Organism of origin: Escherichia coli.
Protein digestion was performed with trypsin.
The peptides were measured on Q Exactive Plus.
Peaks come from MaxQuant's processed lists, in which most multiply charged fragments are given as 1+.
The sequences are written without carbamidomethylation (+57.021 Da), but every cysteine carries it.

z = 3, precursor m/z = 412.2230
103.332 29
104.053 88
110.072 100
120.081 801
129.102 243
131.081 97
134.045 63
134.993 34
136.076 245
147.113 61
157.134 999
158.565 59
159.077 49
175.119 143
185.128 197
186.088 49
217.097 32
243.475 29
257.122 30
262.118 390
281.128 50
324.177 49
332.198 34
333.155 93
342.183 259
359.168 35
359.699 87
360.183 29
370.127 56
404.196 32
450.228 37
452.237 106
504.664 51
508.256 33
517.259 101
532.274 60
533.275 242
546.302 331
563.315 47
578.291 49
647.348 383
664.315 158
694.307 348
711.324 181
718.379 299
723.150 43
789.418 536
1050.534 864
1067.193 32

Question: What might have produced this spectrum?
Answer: {"AIFNAATGKADR": "secure"}

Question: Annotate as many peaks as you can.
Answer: imm F = 120.08; int. TG-28 = 131.08; a2 = 157.13; int. TG = 159.08; y1 = 175.12; b2 = 185.13; int. NA = 186.09; int. NAA = 257.12; int. FN = 262.12; y6^2 = 324.18; b3 = 332.20; int. FNA = 333.16; y7^2 = 359.70; int. FNAA = 404.20; y9^2 = 452.24; y10-17^2 = 517.26; y5 = 546.30; y6 = 647.35; y7 = 718.38; y8 = 789.42; y10 = 1050.53

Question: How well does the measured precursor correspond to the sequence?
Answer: Error in ppm: +0.5 (calculated m/z 412.2228).

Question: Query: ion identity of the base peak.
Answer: What appears at m/z 157.134 is a2, namely the first 2 residues (AI), charge 1+, minus CO.